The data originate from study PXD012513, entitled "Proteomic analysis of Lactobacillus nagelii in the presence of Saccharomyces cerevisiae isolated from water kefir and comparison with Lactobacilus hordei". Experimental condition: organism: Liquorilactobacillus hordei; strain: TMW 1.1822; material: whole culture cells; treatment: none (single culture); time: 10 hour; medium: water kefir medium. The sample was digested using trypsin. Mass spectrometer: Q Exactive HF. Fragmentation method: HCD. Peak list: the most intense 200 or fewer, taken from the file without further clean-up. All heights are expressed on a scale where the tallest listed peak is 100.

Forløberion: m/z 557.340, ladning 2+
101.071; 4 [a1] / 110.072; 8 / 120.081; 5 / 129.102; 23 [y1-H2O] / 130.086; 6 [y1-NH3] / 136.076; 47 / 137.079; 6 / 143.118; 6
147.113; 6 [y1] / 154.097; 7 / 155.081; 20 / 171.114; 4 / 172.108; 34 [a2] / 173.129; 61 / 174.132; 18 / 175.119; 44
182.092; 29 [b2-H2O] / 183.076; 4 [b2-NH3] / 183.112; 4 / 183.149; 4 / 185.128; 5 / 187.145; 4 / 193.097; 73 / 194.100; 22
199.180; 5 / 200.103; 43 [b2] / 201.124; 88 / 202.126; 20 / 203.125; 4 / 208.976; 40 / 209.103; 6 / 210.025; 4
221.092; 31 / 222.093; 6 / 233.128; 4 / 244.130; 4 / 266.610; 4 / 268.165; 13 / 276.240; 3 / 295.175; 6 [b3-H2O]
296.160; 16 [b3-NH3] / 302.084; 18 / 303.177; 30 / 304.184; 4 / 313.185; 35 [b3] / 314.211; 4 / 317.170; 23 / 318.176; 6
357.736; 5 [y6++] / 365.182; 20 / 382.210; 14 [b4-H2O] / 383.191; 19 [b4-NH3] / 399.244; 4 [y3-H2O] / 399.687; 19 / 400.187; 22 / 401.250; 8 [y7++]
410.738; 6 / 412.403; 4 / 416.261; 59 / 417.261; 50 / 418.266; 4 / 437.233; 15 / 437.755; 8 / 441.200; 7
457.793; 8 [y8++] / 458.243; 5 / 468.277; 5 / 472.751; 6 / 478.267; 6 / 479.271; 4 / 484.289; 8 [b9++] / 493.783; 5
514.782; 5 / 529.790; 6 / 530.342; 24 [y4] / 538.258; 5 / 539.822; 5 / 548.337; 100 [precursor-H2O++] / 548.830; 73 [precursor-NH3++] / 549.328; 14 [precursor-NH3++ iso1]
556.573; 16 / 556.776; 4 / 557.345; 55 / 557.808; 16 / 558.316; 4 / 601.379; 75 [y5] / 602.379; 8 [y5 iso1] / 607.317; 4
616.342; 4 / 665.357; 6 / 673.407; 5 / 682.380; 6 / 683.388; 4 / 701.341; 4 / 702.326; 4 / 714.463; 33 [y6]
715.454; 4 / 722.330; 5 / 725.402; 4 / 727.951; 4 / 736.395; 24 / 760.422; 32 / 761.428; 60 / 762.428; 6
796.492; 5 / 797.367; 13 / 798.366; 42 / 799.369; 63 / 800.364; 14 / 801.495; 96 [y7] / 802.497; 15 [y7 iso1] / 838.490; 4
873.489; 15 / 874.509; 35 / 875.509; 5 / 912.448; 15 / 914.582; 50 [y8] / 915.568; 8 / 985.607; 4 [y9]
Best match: QAISLAINRK [near certain]
Monoisotopic mass: 1112.6666 Da; Intensity explained: 35%; Backbone bonds with an ion: 7 of 9; Source protein: Peptide ABC transporter substrate-binding protein (BSQ49_11180, A0A3S6QWT5); Location: 309-318